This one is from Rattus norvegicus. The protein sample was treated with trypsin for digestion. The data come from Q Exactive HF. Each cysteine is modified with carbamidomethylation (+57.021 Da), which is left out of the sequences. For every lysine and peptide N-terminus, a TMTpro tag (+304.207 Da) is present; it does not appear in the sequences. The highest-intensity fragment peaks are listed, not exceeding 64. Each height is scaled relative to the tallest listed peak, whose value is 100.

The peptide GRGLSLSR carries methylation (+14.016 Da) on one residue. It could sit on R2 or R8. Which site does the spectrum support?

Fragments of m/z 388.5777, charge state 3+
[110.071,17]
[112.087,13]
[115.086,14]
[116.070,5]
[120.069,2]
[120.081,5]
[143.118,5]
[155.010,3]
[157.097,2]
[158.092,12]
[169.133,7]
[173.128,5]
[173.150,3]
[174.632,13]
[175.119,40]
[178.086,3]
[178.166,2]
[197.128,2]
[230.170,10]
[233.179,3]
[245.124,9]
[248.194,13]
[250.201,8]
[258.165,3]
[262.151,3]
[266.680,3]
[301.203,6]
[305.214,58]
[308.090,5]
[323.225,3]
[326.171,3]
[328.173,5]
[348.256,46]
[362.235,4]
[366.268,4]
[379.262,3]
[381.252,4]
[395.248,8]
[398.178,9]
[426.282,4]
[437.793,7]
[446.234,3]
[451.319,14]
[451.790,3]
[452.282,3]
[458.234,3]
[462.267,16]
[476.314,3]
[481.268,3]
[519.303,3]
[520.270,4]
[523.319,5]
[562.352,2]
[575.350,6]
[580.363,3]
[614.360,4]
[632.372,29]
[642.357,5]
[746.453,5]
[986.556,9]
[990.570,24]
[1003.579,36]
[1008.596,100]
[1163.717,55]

R2 accounts for y1 at 175.119, y4 at 462.267 and y6 at 632.372, which R8 cannot do. The site turns out to be R2: GR[+14.0157]GLSLSR.

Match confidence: strong
Marked peaks: intact tag 305.21 | parent 1163.72 | y1 175.12 | y6 632.37 | y4 462.27 | imm. R-NH3 112.09 | y1-NH3 158.09 | y2-NH3 245.12 | b5^2+ 395.25 | y5 575.35 | y6-H2O 614.36 | b1 362.24 | b6^2+ 451.79 | y2 262.15 | b2^2+ 266.68 | b2-NH3^2+ 258.17